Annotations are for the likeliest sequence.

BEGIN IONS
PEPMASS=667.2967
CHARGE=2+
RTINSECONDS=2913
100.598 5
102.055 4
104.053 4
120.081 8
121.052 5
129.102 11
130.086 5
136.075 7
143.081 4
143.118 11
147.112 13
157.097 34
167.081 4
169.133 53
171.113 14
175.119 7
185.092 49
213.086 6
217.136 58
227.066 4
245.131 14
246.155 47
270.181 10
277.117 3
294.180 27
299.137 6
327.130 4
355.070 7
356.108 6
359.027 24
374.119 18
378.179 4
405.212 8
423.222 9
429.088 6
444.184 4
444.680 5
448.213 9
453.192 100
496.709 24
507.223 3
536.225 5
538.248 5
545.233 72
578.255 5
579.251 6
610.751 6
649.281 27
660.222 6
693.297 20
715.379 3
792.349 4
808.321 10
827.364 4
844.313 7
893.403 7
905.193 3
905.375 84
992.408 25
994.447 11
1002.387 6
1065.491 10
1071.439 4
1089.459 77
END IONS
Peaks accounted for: y8^2 at 453.192, y8 at 905.375, y10 at 1089.459, y10^2 at 545.233, a2 at 217.136, int(PS) at 185.092, y2 at 246.155, int(PS-28) at 157.097, y9 at 992.408, y9^2 at 496.709, y6 at 693.297, b2 at 245.131, y7 at 808.321, y4 at 448.213, y1 at 175.119, y11^2 at 610.751, y5 at 579.251, int(PD) at 213.086, y8-17^2 at 444.680, y10-18^2 at 536.225, y8-18^2 at 444.184, y10-18 at 1071.439, Imm-M at 104.053, int(PDN) at 327.130, int(PS-18) at 167.081
Likeliest peptide: LMPSPDNMSDAR, 0.99
Molecular formula: C53H88N16O20S2 | Calculated mass: 1332.5802 Da | Precursor mass error: -1.0 ppm | Protein: rhamnogalacturonan endolyase (AXG93_731s1120, A0A176VNS9) | Protein positions: 213-224 | Organism: Marchantia polymorpha | Observed mass: 1332.579 Da | Order not fixed by the main ion series: S9-D10

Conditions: The sample derives from Marchantia polymorpha. The sample: run type: fraction series; material: thallus with rhizoids; pooled conditions: Tak-1, Tak-2, Mpfer-1, Mpmri-1; extract: strong cation exchange fractionation; fraction: SCX fraction 5. enzyme=trypsin. The mass spectrometer used was Q Exactive Plus, with HCD as the fragmentation method.